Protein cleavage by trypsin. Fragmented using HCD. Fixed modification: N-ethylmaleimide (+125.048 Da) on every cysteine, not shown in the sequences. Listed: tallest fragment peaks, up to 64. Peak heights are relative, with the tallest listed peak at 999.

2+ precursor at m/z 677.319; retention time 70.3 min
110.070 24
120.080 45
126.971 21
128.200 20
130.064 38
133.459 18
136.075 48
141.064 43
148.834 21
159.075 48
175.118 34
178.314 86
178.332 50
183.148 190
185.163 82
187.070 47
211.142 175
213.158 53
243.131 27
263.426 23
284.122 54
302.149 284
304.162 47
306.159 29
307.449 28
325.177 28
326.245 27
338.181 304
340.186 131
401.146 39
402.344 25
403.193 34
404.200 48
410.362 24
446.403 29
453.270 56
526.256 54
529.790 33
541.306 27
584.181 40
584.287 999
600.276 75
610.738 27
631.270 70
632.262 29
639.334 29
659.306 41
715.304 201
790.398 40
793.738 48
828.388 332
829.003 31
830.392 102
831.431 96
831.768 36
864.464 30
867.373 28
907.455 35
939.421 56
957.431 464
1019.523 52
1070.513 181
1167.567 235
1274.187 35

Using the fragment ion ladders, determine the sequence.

The precursor appears at m/z 677.319 with charge 2+; its neutral mass is 1352.623 Da.

The y series is read from the C-terminus and starts from water plus a proton (19.018):
y1 175.118: +156.100 = R
y2 338.181: +163.063 = Y
y4 600.276: +262.095 = a gap (could be D + F, or M + M, in either order)
y5 715.304: +115.028 = D
y6 828.388: +113.084 = L/I
y7 957.431: +129.043 = E
y8 1070.513: +113.082 = L/I
y9 1167.567: +97.054 = P
Beyond the last y ion, up to the whole peptide (MH+): 186.06 = a gap (could be W, or A + D, or E + G, in either order)

The b series goes from the N-terminus, and its starting value is a proton (1.007):
b(n) 187.070: +186.063 = a gap (could be W, or A + D, or E + G, in either order)
b(n) 284.122: +97.052 = P
b(n) 639.334: +355.212 = an unresolved gap

Sequence with mass gaps: (186.063 Da)PLELD(262.095 Da)YR. L = Leu or Ile.

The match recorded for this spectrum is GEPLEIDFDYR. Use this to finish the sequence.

186.063 Da is GE, whose residues add up to 186.064.
262.095 Da is FD, whose residues add up to 262.095.
Calculated mass 1352.625 Da; observed 1352.623 Da.

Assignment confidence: 99%
Assigned peaks:
- 175.12: y1
- 338.18: y2
- 600.28: y4
- 715.30: y5
- 828.39: y6
- 957.43: y7
- 1070.51: y8
- 1167.57: y9
- 584.29: y9²⁺
- 187.07: b2
- 284.12: b3
- 639.33: b6
- 939.42: y7-H2O
- 159.08: a2
- 183.15: PL-CO internal
- 211.14: PL internal
- 243.13: LE internal
- 340.19: EPL internal
- 453.27: PLEI internal
- 120.08: immonium F
- 136.08: immonium Y